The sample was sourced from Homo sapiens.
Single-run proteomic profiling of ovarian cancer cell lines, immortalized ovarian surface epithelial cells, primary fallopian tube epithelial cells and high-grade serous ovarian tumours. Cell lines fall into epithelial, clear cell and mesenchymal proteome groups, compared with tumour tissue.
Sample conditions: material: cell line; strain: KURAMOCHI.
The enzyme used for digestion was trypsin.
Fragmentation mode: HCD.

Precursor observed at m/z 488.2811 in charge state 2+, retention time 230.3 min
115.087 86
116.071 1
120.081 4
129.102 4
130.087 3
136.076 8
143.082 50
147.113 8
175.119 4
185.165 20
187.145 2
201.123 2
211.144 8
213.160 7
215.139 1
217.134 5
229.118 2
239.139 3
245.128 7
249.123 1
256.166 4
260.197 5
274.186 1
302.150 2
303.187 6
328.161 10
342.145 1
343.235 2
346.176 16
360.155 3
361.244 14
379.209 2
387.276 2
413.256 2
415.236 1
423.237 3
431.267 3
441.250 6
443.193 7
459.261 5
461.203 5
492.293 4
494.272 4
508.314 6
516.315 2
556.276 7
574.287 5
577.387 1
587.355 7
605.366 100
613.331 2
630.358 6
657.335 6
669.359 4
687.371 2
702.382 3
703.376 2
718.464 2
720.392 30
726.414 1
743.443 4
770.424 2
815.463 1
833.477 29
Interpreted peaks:
| m/z | ion |
|---|---|
| 147.113 | y1 |
| 260.197 | y2 |
| 361.244 | y3 |
| 508.314 | y4 |
| 605.366 | y5 |
| 303.187 | y5(2+) |
| 720.392 | y6 |
| 833.477 | y7 |
| 143.082 | b1 |
| 256.166 | b2 |
| 129.102 | y1-H2O |
| 130.087 | y1-NH3 |
| 343.235 | y3-H2O |
| 587.355 | y5-H2O |
| 702.382 | y6-H2O |
| 815.463 | y7-H2O |
| 115.087 | a1 |
| 187.145 | internal TI-CO |
| 201.123 | internal LD-CO |
| 215.139 | internal TI |
| 217.134 | internal PF-CO |
| 229.118 | internal LD |
| 245.128 | internal PF |
| 249.123 | internal FT |
| 346.176 | internal PFT |
| 360.155 | internal DPF |
| 459.261 | internal PFTI |
| 461.203 | internal DPFT |
| 120.081 | imm(F) |
Hits:
1. (+43.01)-VLDPFTIK, probability 98%
Modifications: carbamylation on the N-terminus
Formula: C46H74N10O13
Share of listed intensity explained: 74%
Backbone bonds with an ion: 7 of 7
Observed mass: 974.548 Da